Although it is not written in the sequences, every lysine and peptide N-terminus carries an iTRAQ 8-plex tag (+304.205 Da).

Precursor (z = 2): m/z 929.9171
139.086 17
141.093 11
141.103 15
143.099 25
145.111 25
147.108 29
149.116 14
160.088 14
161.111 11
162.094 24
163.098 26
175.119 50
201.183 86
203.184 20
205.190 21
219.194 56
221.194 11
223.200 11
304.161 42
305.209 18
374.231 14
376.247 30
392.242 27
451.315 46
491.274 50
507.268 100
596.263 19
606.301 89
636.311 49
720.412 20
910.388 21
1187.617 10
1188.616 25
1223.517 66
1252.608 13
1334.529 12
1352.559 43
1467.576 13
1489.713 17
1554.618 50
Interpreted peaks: y1+ = 175.12, y2+ = 304.16, y4+ = 596.26, y7+ = 910.39, y10+ = 1223.52, y11+ = 1352.56, y12+ = 1467.58, b1+ = 392.24, b2+ = 507.27, b3+ = 636.31, y11-H2O+ = 1334.53
Best candidate: SDEPSEANEYEER (prob. 99%)
Intensity explained: 36%
Bond coverage: 7 of 12
Species: Acanthochromis polyacanthus
Residues the ladder does not order: P4-E6, A7-E9, Y10-E11

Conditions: The sample derives from Acanthochromis polyacanthus. Conditions of this sample: material: whole brain; time: juvenile, 5 weeks old; extract: protein, tryptic peptides, SCX fractionated; mixed channels: control and elevated CO2 (short-term, long-term, inter-generational) for sensitive and tolerant parental phenotypes. Proteolytic enzyme: trypsin. Analysis was carried out on Q Exactive HF.